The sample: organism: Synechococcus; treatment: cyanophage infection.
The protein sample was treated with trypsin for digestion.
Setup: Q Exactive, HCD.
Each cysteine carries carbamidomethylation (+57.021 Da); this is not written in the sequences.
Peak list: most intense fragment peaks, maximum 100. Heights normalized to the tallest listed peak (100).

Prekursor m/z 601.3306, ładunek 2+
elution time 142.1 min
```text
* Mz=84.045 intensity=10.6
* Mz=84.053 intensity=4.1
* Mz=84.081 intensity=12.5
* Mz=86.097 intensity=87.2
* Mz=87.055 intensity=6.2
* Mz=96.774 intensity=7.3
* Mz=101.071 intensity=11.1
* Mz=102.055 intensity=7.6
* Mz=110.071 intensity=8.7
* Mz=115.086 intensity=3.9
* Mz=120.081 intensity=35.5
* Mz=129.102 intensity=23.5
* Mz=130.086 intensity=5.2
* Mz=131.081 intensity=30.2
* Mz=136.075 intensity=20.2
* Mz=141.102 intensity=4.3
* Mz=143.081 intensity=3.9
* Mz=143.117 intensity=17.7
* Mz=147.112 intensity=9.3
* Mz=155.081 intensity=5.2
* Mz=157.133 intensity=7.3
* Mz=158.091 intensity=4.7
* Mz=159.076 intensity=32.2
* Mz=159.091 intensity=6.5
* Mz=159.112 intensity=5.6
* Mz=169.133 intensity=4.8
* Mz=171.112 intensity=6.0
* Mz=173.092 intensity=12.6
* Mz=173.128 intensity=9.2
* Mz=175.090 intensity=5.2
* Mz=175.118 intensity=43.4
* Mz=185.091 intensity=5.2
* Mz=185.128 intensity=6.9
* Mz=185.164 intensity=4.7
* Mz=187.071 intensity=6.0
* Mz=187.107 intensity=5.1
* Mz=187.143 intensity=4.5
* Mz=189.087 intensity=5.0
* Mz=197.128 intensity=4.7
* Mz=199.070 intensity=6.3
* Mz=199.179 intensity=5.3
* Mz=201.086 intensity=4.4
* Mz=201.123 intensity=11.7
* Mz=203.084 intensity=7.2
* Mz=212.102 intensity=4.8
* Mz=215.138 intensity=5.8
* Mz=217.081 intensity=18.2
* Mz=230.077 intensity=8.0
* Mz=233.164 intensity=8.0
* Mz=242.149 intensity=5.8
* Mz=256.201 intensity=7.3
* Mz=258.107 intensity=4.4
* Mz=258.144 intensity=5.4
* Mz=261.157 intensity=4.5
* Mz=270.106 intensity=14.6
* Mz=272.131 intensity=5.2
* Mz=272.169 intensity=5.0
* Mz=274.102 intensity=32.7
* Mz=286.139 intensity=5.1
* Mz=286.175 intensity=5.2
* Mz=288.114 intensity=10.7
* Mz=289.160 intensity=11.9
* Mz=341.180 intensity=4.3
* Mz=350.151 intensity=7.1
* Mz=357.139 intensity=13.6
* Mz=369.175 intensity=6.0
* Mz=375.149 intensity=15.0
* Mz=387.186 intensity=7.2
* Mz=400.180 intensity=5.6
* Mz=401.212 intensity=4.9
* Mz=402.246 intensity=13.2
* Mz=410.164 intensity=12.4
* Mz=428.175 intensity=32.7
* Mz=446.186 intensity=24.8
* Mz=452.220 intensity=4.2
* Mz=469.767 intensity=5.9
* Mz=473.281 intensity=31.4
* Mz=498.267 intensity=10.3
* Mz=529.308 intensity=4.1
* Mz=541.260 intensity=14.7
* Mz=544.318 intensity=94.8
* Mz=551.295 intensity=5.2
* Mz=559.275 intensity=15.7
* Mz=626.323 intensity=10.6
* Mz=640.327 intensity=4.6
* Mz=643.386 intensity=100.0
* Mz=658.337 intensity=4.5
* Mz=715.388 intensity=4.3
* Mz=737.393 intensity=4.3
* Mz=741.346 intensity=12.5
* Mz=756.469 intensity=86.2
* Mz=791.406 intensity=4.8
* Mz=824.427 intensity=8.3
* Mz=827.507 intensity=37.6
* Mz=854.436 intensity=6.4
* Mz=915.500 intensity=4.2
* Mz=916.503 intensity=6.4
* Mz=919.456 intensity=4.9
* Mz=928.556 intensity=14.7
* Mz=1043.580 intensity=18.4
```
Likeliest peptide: SADTALVAAINR
Confidence: high
Close rivals: none in contention
Modified residues: none | Chemical formula: C50H88N16O18 | Calculated monoisotopic mass: 1200.6463 Da | Share of listed intensity explained: 65% | Cleavages seen: 10 of 11 | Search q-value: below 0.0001 | Measured neutral mass: 1200.647 Da
Ion assignments: 175.118 = y1, 289.160 = y2, 402.246 = y3, 473.281 = y4, 544.318 = y5, 643.386 = y6, 756.469 = y7, 827.507 = y8, 928.556 = y9, 1043.580 = y10, 159.076 = b2, 274.102 = b3, 375.149 = b4, 446.186 = b5, 559.275 = b6, 658.337 = b7, 158.091 = y1-NH3, 272.131 = y2-NH3, 357.139 = b4-H2O, 428.175 = b5-H2O, 541.260 = b6-H2O, 640.327 = b7-H2O, 131.081 = a2, 115.086 = int(AA-CO), 143.081 = int(AA), 143.117 = int(VA-CO), 155.081 = int(TA-H2O), 157.133 = int(AL-CO), 171.112 = int(VA), 173.092 = int(TA), 185.128 = int(AL), 187.071 = int(AD), 189.087 = int(DT-CO), 199.070 = int(DT-H2O), 217.081 = int(DT), 242.149 = int(VAA), 286.175 = int(TAL), 86.097 = imm(L/I), 87.055 = imm(N)